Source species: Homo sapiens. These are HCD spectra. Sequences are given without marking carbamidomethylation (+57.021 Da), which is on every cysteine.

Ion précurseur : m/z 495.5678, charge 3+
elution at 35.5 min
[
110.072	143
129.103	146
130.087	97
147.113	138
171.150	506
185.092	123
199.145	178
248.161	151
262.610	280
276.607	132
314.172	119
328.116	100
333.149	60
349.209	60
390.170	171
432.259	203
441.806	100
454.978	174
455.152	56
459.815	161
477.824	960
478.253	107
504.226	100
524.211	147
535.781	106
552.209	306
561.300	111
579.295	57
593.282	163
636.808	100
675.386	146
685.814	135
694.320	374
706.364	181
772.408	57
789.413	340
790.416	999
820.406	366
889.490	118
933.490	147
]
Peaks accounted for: {"immonium H": 110.072, "y1-18": 129.103, "y1-17": 130.087, "y1": 147.113, "a2": 185.092, "y2": 248.161, "b5^2+": 276.607, "b3": 328.116, "b6^2+": 333.149, "y3": 349.209, "b7^2+": 390.170, "int(DDSH)": 455.152, "y4": 478.253, "b9^2+": 504.226, "a5": 524.211, "y9^2+": 535.781, "b5": 552.209, "y10^2+": 579.295, "y5": 593.282, "y11^2+": 636.808, "y12-17^2+": 685.814, "y12^2+": 694.320, "y6": 706.364, "y7": 820.406, "y8": 933.490}
Peptide: PDDSHLNLDETTK
Confidence in the match: 99%
Mods: none
Mass error: +1.7 ppm
Explained intensity: 45%
Bonds covered: 12 of 12
From protein: Bromodomain-containing protein 9 (BRD9, Q9H8M2)
Species: Homo sapiens
Observed mass: 1483.682 Da
Order taken from the database: none